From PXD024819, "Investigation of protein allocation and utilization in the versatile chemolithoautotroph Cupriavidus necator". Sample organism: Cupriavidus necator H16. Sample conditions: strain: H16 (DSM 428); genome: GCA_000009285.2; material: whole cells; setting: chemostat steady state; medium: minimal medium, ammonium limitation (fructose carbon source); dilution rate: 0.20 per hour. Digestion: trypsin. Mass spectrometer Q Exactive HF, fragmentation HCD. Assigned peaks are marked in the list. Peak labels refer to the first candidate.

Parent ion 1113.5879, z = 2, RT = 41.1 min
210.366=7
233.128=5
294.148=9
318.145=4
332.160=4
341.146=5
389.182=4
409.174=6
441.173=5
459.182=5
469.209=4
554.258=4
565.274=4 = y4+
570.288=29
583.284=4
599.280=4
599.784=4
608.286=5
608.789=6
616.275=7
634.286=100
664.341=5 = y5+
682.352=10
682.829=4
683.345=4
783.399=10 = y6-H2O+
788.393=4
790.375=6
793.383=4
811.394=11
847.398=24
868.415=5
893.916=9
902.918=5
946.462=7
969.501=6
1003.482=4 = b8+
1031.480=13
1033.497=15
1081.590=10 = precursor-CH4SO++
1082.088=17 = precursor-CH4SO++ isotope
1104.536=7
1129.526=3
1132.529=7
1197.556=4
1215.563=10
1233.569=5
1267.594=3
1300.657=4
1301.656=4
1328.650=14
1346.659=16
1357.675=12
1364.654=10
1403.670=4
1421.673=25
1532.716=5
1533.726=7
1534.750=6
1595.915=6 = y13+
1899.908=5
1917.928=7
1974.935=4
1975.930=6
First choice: AFQM[Oxidation]HPFKPLVLHVDFQR, 0.60
Precursor neutral mass: 2225.161 Da
Another precursor seems to contribute: VGSHTTVEGYTTIGEGNTIGPYASVGGVPQDM[Oxidation]K (3+), giving y2+ at 294.148 | y3+ at 409.174 | b6+ at 583.284 | y5+ at 634.286 | b7+ at 682.352 | y7+ at 790.375 | b8+ at 811.394 | y8+ at 847.398 | b9+ at 868.415 | y9+ at 946.462 | b10+ at 1031.480 | y10+ at 1033.497 | y11+ at 1104.536 | b11+ at 1132.529 | b12+ at 1233.569 | y12+ at 1267.594 | b13+ at 1346.659 | y13+ at 1364.654 | y14+ at 1421.673 | b15+ at 1532.716 | y15+ at 1534.750 | b19+ at 1917.928 | b20+ at 1974.935